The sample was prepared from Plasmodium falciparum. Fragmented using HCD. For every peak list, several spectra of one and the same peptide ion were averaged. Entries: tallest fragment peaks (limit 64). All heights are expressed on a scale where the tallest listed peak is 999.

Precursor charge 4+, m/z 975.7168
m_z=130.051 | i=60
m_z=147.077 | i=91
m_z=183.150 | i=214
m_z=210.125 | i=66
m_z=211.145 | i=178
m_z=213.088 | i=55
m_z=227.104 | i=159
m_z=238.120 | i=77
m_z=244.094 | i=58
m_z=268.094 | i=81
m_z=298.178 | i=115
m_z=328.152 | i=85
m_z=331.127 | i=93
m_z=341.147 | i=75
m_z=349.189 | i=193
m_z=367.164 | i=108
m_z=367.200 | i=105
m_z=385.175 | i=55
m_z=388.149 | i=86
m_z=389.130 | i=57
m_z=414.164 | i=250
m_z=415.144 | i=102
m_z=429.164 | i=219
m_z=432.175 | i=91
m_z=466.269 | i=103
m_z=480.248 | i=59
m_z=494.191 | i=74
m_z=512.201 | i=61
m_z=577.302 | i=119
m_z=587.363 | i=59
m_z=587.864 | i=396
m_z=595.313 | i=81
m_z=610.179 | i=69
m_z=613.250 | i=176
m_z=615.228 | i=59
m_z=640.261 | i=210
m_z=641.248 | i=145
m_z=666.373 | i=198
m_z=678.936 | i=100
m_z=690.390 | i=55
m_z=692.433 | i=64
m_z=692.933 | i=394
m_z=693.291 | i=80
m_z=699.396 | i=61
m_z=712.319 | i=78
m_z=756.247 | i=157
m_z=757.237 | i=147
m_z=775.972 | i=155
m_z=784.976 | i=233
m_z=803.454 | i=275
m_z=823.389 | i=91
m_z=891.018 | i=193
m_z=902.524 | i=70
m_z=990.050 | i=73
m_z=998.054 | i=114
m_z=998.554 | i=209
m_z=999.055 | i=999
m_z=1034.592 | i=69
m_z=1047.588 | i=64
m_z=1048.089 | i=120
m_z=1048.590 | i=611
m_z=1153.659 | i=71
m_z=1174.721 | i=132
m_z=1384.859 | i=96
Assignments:
* 147.077 = y1
* 756.247 = y6
* 803.454 = b5
* 902.524 = b6
* 1174.721 = b7
* 587.864 = b7++
* 1384.859 = b9
* 692.933 = b9++
* 784.976 = b11++
* 891.018 = b13++
* 999.055 = b15++
* 666.373 = b15+++
* 1048.590 = b16++
* 699.396 = b16+++
* 1153.659 = b18++
* 130.051 = y1-NH3
* 244.094 = y2-H2O
* 331.127 = y3-H3PO4
* 432.175 = y4-H3PO4
* 775.972 = b11-H2O++
* 990.050 = b15-H2O++
* 183.150 = int PL-CO
* 211.145 = int PL
* 213.088 = int PD
* 227.104 = int PE
* 298.178 = int LPS
* 328.152 = int PET
* 341.147 = int ENP
* 429.164 = int PDTD
* 610.179 = int PETS(ph)D
* 613.250 = int PSPDTD
* 693.291 = int PLS(ph)SVE
Sequence: (itraq4)-K(itraq4)SPSDVK(itraq4)PLPSPDTDVPLS(ph)SVEIENPETS(ph)DQ
P(correct): 40%
Competing matches: (itraq4)-K(itraq4)SPSDVK(itraq4)PLPSPDTDVPLSS(ph)VEIENPETS(ph)DQ 35%; (itraq4)-K(itraq4)SPSDVK(itraq4)PLPSPDTDVPLS(ph)SVEIENPET(ph)SDQ 5%; (itraq4)-K(itraq4)SPSDVK(itraq4)PLPSPDTDVPLSS(ph)VEIENPET(ph)SDQ 5%
These differ only in where the modification sits.